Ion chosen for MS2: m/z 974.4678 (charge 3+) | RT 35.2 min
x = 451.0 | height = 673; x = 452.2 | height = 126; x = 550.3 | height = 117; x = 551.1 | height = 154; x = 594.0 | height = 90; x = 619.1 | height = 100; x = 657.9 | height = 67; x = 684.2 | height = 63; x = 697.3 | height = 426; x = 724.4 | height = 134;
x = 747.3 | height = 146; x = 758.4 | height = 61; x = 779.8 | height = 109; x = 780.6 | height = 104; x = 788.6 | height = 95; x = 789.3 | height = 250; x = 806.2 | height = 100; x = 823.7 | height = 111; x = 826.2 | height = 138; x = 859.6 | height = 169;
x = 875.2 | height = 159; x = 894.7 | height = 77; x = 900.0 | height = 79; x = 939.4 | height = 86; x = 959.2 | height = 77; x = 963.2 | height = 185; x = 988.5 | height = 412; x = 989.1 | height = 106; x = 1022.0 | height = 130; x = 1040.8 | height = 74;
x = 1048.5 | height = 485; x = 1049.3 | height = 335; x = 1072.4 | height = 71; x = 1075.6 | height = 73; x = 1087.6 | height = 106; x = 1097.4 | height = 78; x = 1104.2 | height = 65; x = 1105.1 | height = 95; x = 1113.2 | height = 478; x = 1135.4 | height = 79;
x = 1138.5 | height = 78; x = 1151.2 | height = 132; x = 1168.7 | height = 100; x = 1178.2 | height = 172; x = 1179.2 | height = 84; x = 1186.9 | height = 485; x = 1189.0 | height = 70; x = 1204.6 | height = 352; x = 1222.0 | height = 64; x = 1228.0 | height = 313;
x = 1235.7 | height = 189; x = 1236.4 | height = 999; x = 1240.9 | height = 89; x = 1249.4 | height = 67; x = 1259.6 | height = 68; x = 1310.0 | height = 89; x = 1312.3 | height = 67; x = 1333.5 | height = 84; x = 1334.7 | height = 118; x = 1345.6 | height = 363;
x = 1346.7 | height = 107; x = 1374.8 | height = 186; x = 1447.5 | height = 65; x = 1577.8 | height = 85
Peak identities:
451.0 y3
452.2 y3 isotope
550.3 y4
619.1 b3
697.3 y5
724.4 b10 2+
747.3 b4
779.8 b11-H2O 2+
789.3 b11 2+
826.2 y6
859.6 y14 2+
875.2 b5
988.5 b6
1048.5 b16 2+
1075.6 b7
1087.6 y8 or y18 2+
1104.2 b17-H2O 2+
1113.2 b17 2+
1186.9 b18 2+
1204.6 b8
1236.4 b19 2+
1310.0 b20 2+
1333.5 b9
1345.6 y11
1346.7 y11 isotope
1447.5 b10
Candidate: [+304.2054]-NLSQQISEENESGNNFEFVFER (0.99)
Formula: C119[13C]7H189N34[15N]O45
Calculated mass: 2920.3782 Da
Precursor mass error: +1.2 ppm
From protein: Nuclear cap-binding protein complex subunit 1 (STO1, P34160)
Residues: 743-764
Measured neutral mass: 2920.382 Da
Order taken from the database: N1-S3, S12-F16, E21-R22

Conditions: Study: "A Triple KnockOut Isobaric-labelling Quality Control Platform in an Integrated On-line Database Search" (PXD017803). The sample is from Saccharomyces cerevisiae. Digestion enzyme: trypsin. Peptide fragmentation: CID. Fragments were measured at unit resolution, so match them within 0.5 m/z.